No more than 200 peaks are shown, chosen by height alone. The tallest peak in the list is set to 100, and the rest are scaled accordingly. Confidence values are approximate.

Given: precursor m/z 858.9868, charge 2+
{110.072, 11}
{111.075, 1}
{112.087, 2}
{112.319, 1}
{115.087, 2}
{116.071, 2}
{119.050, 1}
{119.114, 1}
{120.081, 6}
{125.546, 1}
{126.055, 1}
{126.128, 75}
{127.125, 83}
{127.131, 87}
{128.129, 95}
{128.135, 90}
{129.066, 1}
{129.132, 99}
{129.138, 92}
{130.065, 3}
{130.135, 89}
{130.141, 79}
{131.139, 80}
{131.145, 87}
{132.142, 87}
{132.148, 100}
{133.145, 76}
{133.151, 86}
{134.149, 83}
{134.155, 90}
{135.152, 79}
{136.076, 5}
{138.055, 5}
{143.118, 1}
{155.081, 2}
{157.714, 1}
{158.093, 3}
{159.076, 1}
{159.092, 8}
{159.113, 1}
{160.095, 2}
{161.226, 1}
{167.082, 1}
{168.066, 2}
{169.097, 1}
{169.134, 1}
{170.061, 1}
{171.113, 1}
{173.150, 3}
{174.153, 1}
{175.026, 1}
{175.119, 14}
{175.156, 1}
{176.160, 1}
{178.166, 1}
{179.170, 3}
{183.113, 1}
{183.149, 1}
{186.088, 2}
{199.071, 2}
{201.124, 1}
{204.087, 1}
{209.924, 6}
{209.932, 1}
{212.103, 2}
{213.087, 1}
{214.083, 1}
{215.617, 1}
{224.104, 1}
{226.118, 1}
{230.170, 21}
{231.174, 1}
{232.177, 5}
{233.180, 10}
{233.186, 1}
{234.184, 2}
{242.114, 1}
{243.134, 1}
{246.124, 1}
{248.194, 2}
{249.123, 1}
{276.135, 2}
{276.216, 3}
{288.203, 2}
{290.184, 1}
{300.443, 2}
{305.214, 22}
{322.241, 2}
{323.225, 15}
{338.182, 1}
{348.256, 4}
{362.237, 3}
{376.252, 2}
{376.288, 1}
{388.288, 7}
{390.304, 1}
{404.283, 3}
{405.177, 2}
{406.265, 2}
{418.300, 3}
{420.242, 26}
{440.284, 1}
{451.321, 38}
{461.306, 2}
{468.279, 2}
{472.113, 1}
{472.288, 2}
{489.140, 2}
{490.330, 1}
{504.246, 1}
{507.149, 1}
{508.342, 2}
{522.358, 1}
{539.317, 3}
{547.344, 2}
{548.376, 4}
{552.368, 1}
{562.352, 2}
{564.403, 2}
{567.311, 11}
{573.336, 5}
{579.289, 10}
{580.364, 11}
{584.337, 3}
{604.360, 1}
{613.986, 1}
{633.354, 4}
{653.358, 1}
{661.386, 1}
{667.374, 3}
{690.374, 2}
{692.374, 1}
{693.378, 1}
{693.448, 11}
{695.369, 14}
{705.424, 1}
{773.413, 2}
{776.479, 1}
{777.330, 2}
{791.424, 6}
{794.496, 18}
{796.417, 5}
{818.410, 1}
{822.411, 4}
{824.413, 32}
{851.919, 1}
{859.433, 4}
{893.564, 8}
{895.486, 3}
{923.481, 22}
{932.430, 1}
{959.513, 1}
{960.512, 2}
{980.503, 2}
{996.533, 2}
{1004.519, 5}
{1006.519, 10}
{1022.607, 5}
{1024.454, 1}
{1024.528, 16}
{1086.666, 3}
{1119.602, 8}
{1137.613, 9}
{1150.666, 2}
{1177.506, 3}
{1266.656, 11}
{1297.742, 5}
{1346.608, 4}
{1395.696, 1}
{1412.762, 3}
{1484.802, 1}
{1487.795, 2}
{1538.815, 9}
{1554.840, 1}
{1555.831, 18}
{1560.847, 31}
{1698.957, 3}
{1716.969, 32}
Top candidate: [TMTpro]-DFQEVTLEK[TMTpro], 99%
Calculated monoisotopic mass: 1715.9591 Da
Residues the ladder does not order: none
Peaks accounted for: [(120.081, "immonium F"), (126.128, "tag reporter"), (127.125, "tag reporter"), (127.131, "tag reporter"), (128.129, "tag reporter"), (128.135, "tag reporter"), (129.132, "tag reporter"), (129.138, "tag reporter"), (130.135, "tag reporter"), (130.141, "tag reporter"), (131.139, "tag reporter"), (131.145, "tag reporter"), (132.142, "tag reporter"), (132.148, "tag reporter"), (133.145, "tag reporter"), (133.151, "tag reporter"), (134.149, "tag reporter"), (134.155, "tag reporter"), (135.152, "tag reporter"), (183.113, "int. VT-H2O"), (201.124, "int. VT"), (243.134, "int. LE"), (276.135, "int. FQ"), (305.214, "tag ion"), (405.177, "int. FQE"), (420.242, "b1"), (451.321, "y1"), (504.246, "int. FQEV"), (539.317, "a2"), (562.352, "y2-H2O"), (567.311, "b2"), (580.364, "y2"), (667.374, "a3"), (693.448, "y3"), (695.369, "b3"), (776.479, "y4-H2O"), (794.496, "y4"), (796.417, "a4"), (824.413, "b4"), (893.564, "y5"), (895.486, "a5"), (923.481, "b5"), (996.533, "a6"), (1006.519, "b6-H2O"), (1022.607, "y6"), (1024.528, "b6"), (1119.602, "b7-H2O"), (1137.613, "b7"), (1150.666, "y7"), (1266.656, "b8"), (1297.742, "y8"), (1716.969, "p")]

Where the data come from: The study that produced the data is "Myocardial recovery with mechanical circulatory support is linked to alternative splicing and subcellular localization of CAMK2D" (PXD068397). Species sampled: Homo sapiens. The proteins underwent trypsin digestion. Acquired on Q Exactive HF-X. Fragment m/z values are singly charged equivalents where a charge could be assigned, and as recorded otherwise.